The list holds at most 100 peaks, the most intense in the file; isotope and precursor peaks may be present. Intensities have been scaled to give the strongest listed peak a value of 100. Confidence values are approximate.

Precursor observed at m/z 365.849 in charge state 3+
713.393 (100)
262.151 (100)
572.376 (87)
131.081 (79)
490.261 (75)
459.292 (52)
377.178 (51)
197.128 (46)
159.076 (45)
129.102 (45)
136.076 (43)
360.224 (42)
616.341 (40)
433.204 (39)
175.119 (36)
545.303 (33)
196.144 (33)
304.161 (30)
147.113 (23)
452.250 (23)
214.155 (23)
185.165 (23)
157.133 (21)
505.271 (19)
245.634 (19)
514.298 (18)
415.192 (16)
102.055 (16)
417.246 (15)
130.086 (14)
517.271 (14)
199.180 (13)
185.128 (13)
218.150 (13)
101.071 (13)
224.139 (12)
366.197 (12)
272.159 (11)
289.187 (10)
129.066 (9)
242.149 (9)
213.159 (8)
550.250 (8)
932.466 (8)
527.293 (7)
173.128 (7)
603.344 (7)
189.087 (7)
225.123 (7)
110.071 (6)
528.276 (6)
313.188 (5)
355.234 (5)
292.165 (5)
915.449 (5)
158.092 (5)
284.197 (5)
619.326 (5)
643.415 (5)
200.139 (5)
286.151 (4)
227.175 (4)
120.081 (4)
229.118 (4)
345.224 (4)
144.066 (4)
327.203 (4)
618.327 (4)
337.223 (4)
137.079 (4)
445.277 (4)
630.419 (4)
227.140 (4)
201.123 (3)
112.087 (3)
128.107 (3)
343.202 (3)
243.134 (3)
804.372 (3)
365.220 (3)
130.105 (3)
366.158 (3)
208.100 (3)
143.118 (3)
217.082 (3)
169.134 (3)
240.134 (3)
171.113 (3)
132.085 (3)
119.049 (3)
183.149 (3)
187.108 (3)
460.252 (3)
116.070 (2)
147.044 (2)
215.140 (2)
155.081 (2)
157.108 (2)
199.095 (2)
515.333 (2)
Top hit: YKEELEER
Reliability: strong
Lower-ranked matches: nothing close
Elemental formula: C47H74N12O18
Theoretical neutral mass: 1094.5244 Da
Matched intensity: 15%
Backbone bonds with an ion: 6 of 7
Order taken from the database: none
Fragment annotation: 102.055 imm. E | 112.087 imm. R-NH3 | 136.076 imm. Y | 137.079 imm. Y 13C | 157.108 y1-H2O | 158.092 y1-NH3 | 175.119 y1 | 208.100 y3-H2O^2 | 286.151 y2-H2O | 292.165 b2 | 304.161 y2 | 415.192 y3-H2O | 433.204 y3 | 528.276 y4-H2O | 550.250 b4 | 804.372 y6 | 915.449 y7-NH3 | 932.466 y7

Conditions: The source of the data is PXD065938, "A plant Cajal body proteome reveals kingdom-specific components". Sample origin: Nicotiana benthamiana. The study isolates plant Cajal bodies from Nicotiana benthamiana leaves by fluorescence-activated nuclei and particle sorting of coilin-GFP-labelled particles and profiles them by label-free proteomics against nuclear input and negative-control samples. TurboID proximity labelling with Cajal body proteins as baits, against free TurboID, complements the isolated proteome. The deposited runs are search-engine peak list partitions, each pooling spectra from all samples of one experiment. Sample conditions: material: leaf nuclear fractions and isolated Cajal bodies; extract: fluorescence-activated sorted nuclei and particles, crosslink reversed; method: label-free, Orbitrap Exploris 480, top20 HCD; pooled peak list. Proteolytic enzyme: trypsin. These are deconvoluted peaks, so an ion of higher charge, the precursor included, can appear at its 1+ m/z.